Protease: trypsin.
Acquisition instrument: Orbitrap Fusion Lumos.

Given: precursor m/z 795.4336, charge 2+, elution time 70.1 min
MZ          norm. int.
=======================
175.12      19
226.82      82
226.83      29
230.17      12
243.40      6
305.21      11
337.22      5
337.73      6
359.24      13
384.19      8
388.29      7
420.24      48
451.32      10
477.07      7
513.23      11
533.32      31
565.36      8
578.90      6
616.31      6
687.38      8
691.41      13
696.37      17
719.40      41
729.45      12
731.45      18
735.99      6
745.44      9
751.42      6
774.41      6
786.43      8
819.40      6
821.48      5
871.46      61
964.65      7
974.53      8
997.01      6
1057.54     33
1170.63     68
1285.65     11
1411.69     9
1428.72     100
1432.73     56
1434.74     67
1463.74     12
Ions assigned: {"y1": 175.12, "y3": 359.24, "y6": 687.38, "y7": 774.41, "y8": 871.46, "y9": 1057.54, "y10": 1170.63, "b1": 420.24, "b2": 533.32, "b3": 719.40, "b6": 974.53, "a3": 691.41, "precursor-H2O++": 786.43, "internal PSAQ": 384.19, "internal PSAQE": 513.23, "cleaved tag": 305.21}
Plausible peptides:
1. (tmtpro)-DIWPSAQEIAR [high, 99%]
Modifications: a TMTpro tag on the N-terminus
Elemental formula: C65[13C]7H113N17[15N]2O21
Theoretical neutral mass: 1588.8534 Da
Precursor mass error: -0.5 ppm
Intensity explained: 42%
Backbone bonds with an ion: 8 of 10
Order not shown by the fragments: Q7-E8, I9-A10